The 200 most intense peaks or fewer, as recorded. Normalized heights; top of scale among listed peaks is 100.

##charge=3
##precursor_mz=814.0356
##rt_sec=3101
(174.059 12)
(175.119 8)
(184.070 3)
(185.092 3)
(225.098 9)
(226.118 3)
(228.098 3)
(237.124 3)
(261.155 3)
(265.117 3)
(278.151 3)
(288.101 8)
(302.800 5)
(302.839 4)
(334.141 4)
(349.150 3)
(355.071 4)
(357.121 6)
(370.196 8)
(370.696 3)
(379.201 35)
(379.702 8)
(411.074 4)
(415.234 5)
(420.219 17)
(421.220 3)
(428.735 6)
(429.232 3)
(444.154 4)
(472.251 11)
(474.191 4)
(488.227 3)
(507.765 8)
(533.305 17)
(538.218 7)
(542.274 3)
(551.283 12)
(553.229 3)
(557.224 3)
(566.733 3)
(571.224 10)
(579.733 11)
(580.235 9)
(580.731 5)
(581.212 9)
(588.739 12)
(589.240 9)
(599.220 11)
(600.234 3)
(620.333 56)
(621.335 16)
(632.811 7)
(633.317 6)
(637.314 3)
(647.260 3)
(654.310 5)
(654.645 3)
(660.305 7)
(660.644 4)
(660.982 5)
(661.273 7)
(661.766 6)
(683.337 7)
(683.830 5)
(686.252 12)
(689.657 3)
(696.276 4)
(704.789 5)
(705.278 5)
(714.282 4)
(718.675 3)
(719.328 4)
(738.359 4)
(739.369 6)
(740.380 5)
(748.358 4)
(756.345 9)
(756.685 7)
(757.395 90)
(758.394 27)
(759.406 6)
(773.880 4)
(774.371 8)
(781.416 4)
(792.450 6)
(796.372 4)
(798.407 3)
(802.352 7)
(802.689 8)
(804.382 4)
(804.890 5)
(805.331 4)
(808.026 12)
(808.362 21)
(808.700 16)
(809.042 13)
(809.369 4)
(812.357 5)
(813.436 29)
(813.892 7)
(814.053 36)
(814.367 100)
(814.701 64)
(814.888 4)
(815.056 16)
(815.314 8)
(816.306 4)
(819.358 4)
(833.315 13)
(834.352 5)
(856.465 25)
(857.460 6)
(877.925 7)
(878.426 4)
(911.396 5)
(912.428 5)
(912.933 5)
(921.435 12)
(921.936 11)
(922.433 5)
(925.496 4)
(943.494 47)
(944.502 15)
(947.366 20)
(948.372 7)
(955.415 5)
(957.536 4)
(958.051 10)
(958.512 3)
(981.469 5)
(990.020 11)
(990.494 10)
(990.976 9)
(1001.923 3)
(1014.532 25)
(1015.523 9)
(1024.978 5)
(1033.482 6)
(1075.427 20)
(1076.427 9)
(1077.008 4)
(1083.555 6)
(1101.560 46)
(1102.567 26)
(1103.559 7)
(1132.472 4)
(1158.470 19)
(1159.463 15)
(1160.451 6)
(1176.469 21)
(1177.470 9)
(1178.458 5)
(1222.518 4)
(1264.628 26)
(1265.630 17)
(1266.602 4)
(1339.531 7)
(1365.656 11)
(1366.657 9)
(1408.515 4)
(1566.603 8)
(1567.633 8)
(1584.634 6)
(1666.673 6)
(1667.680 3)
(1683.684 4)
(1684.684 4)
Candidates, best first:
  (+42.01)-MNSSHSFNQTYSASVHSLGSTR (prob. 99%)
Calculated monoisotopic mass: 2439.0873 Da | Cleavages seen: 18 of 21 | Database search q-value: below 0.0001 | Source protein: Keratin, type I cytoskeletal 23 (Krt23, Q99PS0) | Precursor neutral mass: 2439.085 Da
Fragment matches:
mz,ion
757.395,y7
620.333,y6
943.494,y9
1101.560,y11
379.201,y7^2
758.394,y7+i
1264.628,y12
1102.567,y11+i
856.465,y8
1014.532,y10
808.362,precursor-NH3^3
1176.469,b10
1075.427,b9
947.366,b8
1158.470,b10-H2O
533.305,y5
420.219,y4
1265.630,y12+i
808.700,precursor-NH3^3+i
621.335,y6+i
1159.463,b10-H2O+i
944.502,y9+i
833.315,b7
809.042,precursor-NH3^3+2i
808.026,precursor-H2O^3
174.059,b1
686.252,b6
551.283,y11^2
921.435,y17^2
588.739,b10^2
921.936,y17^2+i
599.220,b5
1365.656,y13
579.733,b10-H2O^2
472.251,y9^2
571.224,a5
1076.427,b9+i
589.240,b10^2+i
581.212,b5-H2O
225.098,internal SH
580.235,b10-H2O^2+i
1177.470,b10+i
1366.657,y13+i
1566.603,b14-H2O
175.119,y1
288.101,b2
507.765,y10^2
1567.633,b14-NH3
379.702,y7^2+i
370.196,y7-H2O^2
661.273,b11-H2O^2
538.218,b9^2
948.372,b8+i
632.811,y12^2
1339.531,b11
683.337,y13^2
877.925,y16^2
661.766,b11-NH3^2
428.735,y8^2
739.369,y7-H2O
1033.482,y19^2
633.317,y12^2+i
1083.555,y11-H2O
357.121,b3-H2O
1584.634,b14
1666.673,b15-NH3
704.789,b12-H2O^2
912.933,y17-H2O^2+i
1024.978,y19-NH3^2
922.433,y17^2+2i
804.890,y15^2+i
981.469,y18-NH3^2
705.278,b12-NH3^2
912.428,y17-H2O^2
804.382,y15^2
1077.008,y20^2
878.426,y16^2+i
444.154,b4-H2O
816.306,b7-NH3
1684.684,b15+i
738.359,y14-H2O^2
474.191,b8^2
805.331,a7
1683.684,b15
925.496,y9-H2O
1001.923,b18-H2O^2
421.220,y4+i
1667.680,b15-NH3+i
542.274,y11-H2O^2
265.117,internal TY
370.696,y7-H2O^2+i
349.150,internal SFN
237.124,internal TY-CO

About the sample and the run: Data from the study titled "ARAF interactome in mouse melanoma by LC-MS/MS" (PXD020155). Taxonomy: Mus musculus. Digestion protease: trypsin. Spectra were acquired by HCD fragmentation; the instrument was Q Exactive HF-X.